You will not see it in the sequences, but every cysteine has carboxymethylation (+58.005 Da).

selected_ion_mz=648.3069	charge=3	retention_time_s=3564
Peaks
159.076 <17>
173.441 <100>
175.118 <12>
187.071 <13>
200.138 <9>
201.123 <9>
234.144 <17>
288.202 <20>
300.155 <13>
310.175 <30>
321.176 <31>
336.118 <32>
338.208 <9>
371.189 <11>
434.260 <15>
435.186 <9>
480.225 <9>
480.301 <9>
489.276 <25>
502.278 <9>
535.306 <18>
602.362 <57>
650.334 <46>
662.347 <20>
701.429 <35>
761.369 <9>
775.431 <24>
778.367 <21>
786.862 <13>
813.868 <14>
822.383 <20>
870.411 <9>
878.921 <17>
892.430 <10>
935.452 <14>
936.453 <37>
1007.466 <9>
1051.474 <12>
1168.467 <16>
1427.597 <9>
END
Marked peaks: {"y2 +SK": 234.144, "y3 +S": 321.176, "y4 +I": 434.260, "y5 +T": 535.306, "y6 +D": 650.334, "y8 +NQ": 892.430, "y9 +D": 1007.466, "y10 +C": 1168.467, "y13^2 +KYI": 786.862, "y14^2 +A": 822.383, "y15^2 +L": 878.921, "b2 +AD": 187.071, "b3 +L": 300.155, "b4 +A": 371.189, "b6 +KY": 662.347, "b7 +I": 775.431, "b8 +C": 936.453, "b9 +D": 1051.474, "y7-NH3": 761.369, "y12-NH3": 1427.597, "y14-NH3^2": 813.868, "y15-NH3^2": 870.411, "a2": 159.076, "int AK": 200.138, "int IS": 201.123}
Best candidate: ADLAKYICDNQDTISSK 99%
Formula: C81H131N21O32S
Monoisotopic mass: 1941.8990 Da
Error: -0.1 ppm
Backbone bonds with an ion: 12 of 16
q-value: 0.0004
Protein: Albumin (ALB, P02769)
Location: 281-297
Organism: Bos taurus
Precursor neutral mass: 1941.899 Da
Residues the ladder does not order: A1-D2, K5-Y6, N10-Q11, S16-K17

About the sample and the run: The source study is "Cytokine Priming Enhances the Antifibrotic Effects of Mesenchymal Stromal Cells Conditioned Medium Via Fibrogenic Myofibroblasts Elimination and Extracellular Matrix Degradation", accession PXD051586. The sample originates from Homo sapiens. Conditioned medium concentrated on 3 kDa filters, protein quantified by Bradford, trypsin digestion; label-free LC-MS/MS on Ultimate 3000 HPLC with Orbitrap Fusion; Mascot search against human SwissProt. Conditions of this sample: strain: adipose-derived mesenchymal stromal cells; material: conditioned medium; treatment: none (resting); extract: proteins retained on 3 kDa filter. The peptides come from proteins digested with trypsin. Analysis was carried out on Orbitrap Fusion.